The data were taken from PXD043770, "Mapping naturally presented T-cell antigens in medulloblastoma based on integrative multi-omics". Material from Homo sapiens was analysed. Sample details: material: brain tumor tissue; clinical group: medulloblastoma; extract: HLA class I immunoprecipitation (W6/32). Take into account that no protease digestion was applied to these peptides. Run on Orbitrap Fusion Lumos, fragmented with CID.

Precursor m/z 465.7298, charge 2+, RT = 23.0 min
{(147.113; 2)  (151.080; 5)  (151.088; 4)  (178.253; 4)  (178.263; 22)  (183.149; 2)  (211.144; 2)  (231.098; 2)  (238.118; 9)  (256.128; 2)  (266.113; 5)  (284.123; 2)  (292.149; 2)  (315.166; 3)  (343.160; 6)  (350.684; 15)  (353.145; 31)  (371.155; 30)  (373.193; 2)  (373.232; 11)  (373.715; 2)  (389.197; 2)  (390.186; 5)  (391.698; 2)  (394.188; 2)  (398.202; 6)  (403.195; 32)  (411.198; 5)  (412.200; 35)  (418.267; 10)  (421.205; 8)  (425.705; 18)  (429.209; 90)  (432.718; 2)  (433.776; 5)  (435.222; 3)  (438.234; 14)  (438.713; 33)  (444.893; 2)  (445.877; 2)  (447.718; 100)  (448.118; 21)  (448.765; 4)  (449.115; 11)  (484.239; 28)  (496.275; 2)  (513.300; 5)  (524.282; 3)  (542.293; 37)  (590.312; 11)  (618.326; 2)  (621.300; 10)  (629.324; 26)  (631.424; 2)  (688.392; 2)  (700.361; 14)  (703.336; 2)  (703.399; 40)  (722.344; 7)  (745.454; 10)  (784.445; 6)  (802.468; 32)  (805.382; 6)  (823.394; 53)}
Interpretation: ETASIHTTA
Match probability: 0.99
Calculated mass: 929.4454 Da; Precursor error: -0.4 ppm; Matched intensity: 42%; Bonds covered: 6 of 8; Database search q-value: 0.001
Interpreted peaks: y3 at 292.149; y4 at 429.209; y5 at 542.293; y6 at 629.324; y6++ at 315.166; y7 at 700.361; y7++ at 350.684; b2 at 231.098; b8++ at 421.205; y4-H2O at 411.198; y5-H2O at 524.282; b3-H2O at 284.123; b4-H2O at 371.155; b5-H2O at 484.239; b6-H2O at 621.300; b7-H2O at 722.344; b8-H2O at 823.394; b8-H2O++ at 412.200